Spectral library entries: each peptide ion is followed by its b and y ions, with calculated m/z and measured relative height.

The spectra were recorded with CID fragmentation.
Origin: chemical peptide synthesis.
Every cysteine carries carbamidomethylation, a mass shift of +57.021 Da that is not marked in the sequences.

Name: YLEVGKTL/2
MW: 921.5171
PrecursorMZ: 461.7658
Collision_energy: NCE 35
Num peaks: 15
233.150 7 y2
277.155 52 b2
323.692 1 y6++
361.245 2 y3
380.234 2 y7++
396.219 12 b7++
406.197 24 b3
418.266 32 y4
505.266 14 b4
517.334 31 y5
562.287 2 b5
646.377 100 y6
690.382 6 b6
759.461 4 y7
791.430 11 b7

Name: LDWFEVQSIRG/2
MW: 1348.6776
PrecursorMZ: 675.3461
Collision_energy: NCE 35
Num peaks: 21
232.140 15 y2
330.195 1 y6++
345.224 12 y3
415.198 14 b3
432.257 58 y4
468.251 5 y8++
560.315 70 y5
561.291 95 y9++
562.266 30 b4
618.804 26 y10++
637.830 100 b10++
659.383 47 y6
691.309 19 b5
788.426 41 y7
790.377 47 b6
918.436 34 b7
935.495 33 y8
1005.468 8 b8
1118.552 19 b9
1121.574 11 y9
1236.601 1 y10

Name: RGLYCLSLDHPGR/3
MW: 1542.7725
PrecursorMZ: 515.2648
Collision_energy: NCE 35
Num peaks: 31
175.119 9 y1
232.140 2 y2
233.630 38 y4++
245.642 4 b4++
291.143 9 y5++
325.658 20 b5++
327.214 9 b3
329.193 100 y3
347.685 14 y6++
382.200 11 b6++
391.201 27 y7++
425.716 29 b7++
447.743 5 y8++
466.252 75 y4
482.258 14 b8++
490.277 27 b4
527.759 2 y9++
581.279 70 y5
608.301 59 b10++
609.290 16 y10++
650.308 61 b5
656.827 2 b11++
665.832 16 y11++
685.338 5 b12++
694.363 50 y6
763.392 39 b6
781.395 46 y7
850.424 32 b7
894.479 7 y8
963.508 9 b8
1078.535 38 b9

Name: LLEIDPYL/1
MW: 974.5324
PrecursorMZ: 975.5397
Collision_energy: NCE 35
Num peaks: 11
295.165 6 y2
356.218 15 b3
392.218 85 y3
469.302 8 b4
507.245 53 y4
584.329 100 b5
620.329 17 y5
681.382 7 b6
749.372 11 y6
844.445 92 b7
862.456 3 y7

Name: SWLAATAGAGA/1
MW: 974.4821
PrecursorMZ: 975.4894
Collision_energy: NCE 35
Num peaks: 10
447.220 9 y6
529.277 8 b5
589.294 9 y8
630.325 11 b6
701.362 32 b7
702.378 17 y9
758.383 23 b8
829.420 100 b9
886.442 60 b10
888.457 4 y10